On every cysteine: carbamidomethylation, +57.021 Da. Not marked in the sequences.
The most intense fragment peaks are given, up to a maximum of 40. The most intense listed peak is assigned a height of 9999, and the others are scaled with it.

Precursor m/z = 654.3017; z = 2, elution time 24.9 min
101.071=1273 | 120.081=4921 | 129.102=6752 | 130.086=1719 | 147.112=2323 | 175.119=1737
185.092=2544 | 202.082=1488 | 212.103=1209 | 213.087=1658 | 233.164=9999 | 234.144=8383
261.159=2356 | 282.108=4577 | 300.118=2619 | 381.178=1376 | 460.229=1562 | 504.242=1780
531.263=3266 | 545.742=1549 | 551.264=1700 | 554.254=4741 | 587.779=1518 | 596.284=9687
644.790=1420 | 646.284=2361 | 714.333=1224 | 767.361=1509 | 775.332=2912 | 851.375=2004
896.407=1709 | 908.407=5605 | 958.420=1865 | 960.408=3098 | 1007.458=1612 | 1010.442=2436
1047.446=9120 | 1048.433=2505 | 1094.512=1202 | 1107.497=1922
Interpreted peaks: 101.071 [imm(Q)]; 120.081 [imm(F)]; 175.119 [y1]; 233.164 [a2]; 261.159 [b2]; 460.229 [y4]; 531.263 [y5]; 646.284 [y6]; 775.332 [y7]; 960.408 [y9]; 1047.446 [y10]
Rank 1: FISGQEDAGNNR
Confidence in the match: almost certain
Competing matches: nothing close
PTMs: none | Monoisotopic mass: 1306.5902 Da | Mass error: -1.0 ppm | Explained intensity: 35% | Bonds covered: 7 of 11 | Protein match: Remorin C-terminal domain-containing protein (AXG93_4332s1040, A0A176W2E2) | Protein positions: 536-547 | Order not fixed by the main ion series: F1-I2, G4-Q5, G9-N11
Likely interfering peptide: DPSVGHYTTDSK (2+, m/z 653.80): 147.112 [y1]; 213.087 [b2]; 234.144 [y2]; 300.118 [b3]; 551.264 [y5]; 714.333 [y6]; 908.407 [y8]; 958.420 [b9]; 1094.512 [y10]

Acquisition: Biological source: Marchantia polymorpha. Experimental condition: run type: fraction series; material: thallus with rhizoids; pooled conditions: Tak-1, Tak-2, Mpfer-1, Mpmri-1; extract: strong cation exchange fractionation; fraction: SCX fraction 5. The peptides result from digestion with trypsin. The mass spectrometer used was Q Exactive Plus, with HCD as the fragmentation method.